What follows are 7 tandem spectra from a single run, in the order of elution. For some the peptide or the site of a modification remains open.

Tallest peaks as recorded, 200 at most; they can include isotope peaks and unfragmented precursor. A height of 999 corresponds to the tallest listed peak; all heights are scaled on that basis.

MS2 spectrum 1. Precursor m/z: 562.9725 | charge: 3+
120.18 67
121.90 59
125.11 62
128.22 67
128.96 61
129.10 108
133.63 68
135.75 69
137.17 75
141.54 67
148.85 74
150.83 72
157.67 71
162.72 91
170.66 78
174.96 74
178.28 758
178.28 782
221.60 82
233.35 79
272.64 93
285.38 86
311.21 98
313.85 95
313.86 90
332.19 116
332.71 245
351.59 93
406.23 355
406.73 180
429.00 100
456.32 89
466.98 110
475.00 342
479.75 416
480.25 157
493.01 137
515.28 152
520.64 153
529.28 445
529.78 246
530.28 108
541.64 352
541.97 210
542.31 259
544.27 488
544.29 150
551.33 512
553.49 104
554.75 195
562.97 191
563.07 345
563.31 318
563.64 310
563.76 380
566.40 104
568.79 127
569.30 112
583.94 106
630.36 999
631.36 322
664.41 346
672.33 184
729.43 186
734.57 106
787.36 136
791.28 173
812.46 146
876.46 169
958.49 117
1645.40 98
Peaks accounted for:
m/z 332.19: y4
m/z 630.36: y7
m/z 729.43: y8
m/z 876.46: y9
m/z 568.79: y11^2
m/z 551.33: b5
m/z 664.41: b6
m/z 332.71: b6^2
m/z 406.23: b7^2
m/z 958.49: b8
m/z 479.75: b8^2
m/z 529.28: b9^2
m/z 129.10: y1-H2O
m/z 541.64: p-CH4SO^3
m/z 562.97: p^3
m/z 406.73: b7^2 isotope
m/z 480.25: b8^2 isotope
m/z 529.78: b9^2 isotope
m/z 530.28: b9^2 2nd isotope
m/z 541.97: p-CH4SO^3 isotope
m/z 542.31: p-CH4SO^3 2nd isotope
m/z 563.31: p^3 isotope
m/z 563.64: p^3 2nd isotope
m/z 569.30: y11^2 isotope
m/z 631.36: y7 isotope
Peptide call: RPPTVIM[+15.9949]M[+15.9949]VGLQGAGK (0.90)
Mass error: -0.0 ppm

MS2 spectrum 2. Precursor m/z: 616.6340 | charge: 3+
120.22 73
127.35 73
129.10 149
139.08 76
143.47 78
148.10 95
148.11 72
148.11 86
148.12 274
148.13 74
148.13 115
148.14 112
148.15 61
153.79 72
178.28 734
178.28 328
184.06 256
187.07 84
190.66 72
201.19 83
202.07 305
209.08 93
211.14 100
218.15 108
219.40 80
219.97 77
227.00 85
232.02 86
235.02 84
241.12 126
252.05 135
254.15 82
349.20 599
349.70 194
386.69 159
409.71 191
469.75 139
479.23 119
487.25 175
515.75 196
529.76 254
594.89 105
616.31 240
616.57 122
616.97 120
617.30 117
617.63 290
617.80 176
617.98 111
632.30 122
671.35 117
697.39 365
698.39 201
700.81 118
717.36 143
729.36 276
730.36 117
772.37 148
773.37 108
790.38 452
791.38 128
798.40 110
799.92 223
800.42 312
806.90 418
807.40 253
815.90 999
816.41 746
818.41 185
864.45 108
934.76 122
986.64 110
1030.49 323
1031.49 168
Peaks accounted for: nothing assigned
Peptide call: no confident match

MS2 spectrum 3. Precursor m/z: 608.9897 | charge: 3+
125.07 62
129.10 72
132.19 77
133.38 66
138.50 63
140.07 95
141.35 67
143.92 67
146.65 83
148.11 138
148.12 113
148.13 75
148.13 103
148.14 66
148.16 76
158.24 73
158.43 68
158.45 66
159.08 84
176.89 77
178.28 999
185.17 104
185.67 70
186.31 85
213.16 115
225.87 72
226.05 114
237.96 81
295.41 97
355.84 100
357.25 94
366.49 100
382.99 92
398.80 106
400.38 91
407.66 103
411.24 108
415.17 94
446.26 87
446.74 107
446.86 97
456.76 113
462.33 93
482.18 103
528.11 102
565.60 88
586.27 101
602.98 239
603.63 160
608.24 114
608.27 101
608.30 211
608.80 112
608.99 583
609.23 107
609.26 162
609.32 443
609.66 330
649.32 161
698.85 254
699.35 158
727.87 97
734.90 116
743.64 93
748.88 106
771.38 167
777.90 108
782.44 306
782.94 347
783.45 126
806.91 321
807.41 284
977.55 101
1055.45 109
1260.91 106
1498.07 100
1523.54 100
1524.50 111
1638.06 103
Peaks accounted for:
m/z 727.87: y12^2
m/z 771.38: y13^2
m/z 806.91: y14^2
m/z 213.16: b2
m/z 129.10: y1-H2O
m/z 185.17: a2
m/z 602.98: p-H2O^3
m/z 608.99: p^3
m/z 609.32: p^3 isotope
m/z 609.66: p^3 2nd isotope
m/z 807.41: y14^2 isotope
Peptide call: VLASPEEQM[+15.9949]NLIHSLK (0.55)

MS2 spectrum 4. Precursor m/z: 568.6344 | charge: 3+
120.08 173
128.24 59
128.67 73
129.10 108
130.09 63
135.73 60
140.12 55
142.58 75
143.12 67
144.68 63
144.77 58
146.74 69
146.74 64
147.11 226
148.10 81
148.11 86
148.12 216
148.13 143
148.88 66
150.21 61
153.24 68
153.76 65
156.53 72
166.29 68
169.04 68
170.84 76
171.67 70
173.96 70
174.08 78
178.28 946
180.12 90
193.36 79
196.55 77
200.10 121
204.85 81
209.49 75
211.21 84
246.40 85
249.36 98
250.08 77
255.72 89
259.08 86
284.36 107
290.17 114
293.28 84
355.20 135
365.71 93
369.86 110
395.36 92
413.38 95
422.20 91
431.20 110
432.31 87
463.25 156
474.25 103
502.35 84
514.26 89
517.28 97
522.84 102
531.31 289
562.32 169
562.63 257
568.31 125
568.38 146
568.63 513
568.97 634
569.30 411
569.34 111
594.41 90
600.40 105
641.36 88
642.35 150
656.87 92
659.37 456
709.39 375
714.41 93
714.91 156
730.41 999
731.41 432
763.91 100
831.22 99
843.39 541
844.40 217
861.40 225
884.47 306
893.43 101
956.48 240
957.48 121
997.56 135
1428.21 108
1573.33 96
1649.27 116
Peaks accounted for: nothing assigned
Peptide call: unidentified

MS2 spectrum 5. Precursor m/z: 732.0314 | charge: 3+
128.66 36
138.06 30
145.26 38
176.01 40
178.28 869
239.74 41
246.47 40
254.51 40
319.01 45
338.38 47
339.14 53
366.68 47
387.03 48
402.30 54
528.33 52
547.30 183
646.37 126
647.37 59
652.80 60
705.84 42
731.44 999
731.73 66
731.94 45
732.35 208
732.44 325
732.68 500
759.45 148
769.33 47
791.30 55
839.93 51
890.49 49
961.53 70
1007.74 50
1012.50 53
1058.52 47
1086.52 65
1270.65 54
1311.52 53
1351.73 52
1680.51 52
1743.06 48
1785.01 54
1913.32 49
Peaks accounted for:
m/z 547.30: y5
m/z 646.37: y6
m/z 759.45: y7
m/z 890.49: y8
m/z 961.53: y9
m/z 1086.52: b10
m/z 652.80: b12^2
m/z 1058.52: a10
m/z 647.37: y6 isotope
Peptide call: ERQEQSLSGAM[+15.9949]AMLVPFGAR (0.90)
Mass error: +2.4 ppm

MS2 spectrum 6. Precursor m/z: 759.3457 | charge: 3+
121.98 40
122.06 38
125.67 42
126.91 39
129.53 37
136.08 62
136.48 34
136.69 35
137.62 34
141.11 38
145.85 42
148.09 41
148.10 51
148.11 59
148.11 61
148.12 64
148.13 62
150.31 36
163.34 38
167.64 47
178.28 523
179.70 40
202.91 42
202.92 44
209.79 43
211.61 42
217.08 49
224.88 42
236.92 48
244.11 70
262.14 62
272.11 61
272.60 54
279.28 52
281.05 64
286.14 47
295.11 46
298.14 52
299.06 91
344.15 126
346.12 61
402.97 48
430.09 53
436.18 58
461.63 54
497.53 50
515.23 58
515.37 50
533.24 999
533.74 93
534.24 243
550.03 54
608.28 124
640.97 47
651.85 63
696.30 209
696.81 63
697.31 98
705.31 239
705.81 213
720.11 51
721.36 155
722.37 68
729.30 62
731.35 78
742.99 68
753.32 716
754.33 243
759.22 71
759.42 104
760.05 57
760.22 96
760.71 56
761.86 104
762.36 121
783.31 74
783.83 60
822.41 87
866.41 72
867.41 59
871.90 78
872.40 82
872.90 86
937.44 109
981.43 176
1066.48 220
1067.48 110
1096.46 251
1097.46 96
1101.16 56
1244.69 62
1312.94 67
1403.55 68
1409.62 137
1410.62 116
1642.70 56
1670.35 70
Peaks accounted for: nothing assigned
Peptide call: none found

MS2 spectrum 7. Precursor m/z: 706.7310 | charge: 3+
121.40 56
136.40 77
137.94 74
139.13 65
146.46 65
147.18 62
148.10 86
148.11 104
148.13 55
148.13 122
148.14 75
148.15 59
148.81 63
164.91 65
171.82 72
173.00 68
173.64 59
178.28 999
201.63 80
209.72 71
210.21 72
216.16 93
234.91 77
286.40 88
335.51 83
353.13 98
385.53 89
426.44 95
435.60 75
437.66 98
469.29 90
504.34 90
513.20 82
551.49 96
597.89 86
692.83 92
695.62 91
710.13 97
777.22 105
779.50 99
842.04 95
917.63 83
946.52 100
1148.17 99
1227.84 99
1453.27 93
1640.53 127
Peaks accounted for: nothing assigned
Peptide call: unassigned

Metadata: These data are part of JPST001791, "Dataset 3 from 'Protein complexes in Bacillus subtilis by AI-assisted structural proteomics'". Sample source (organism): Bacillus subtilis subsp. subtilis str. 168. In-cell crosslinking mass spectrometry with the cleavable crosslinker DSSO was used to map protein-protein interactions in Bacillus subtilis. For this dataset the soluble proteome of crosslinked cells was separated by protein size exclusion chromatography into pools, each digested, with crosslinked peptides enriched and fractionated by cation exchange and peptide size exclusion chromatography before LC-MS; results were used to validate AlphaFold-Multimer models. Experimental condition: strain: 168; material: cells, soluble proteome; treatment: in-cell crosslinking with DSSO; extract: crosslinked peptides enriched by cation exchange and size exclusion chromatography. The proteins underwent trypsin digestion. Acquisition instrument: Orbitrap Fusion Lumos.